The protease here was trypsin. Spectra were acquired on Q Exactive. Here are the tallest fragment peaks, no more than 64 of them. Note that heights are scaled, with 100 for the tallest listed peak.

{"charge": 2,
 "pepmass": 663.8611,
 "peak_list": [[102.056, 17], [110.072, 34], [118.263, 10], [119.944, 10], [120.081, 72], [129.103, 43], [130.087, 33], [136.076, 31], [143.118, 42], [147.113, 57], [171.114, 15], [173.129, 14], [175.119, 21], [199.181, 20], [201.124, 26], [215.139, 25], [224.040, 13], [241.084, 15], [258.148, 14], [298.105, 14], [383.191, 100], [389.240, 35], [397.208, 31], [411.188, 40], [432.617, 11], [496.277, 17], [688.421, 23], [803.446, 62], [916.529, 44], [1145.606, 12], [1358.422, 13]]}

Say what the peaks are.
383.191 is a4, 803.446 is y7, 147.113 is y1, 916.529 is y8, 129.103 is y1-H2O, 411.188 is b4, 389.240 is y3, 130.087 is y1-NH3, 688.421 is y6, 102.056 is immonium E, 241.084 is b2, 258.148 is y2-H2O, 298.105 is b3

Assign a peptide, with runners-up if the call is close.
(pyro)-QEGLIDVTVLEK - almost certain, 99%

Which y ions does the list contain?
y1, y3, y6, y7 and y8.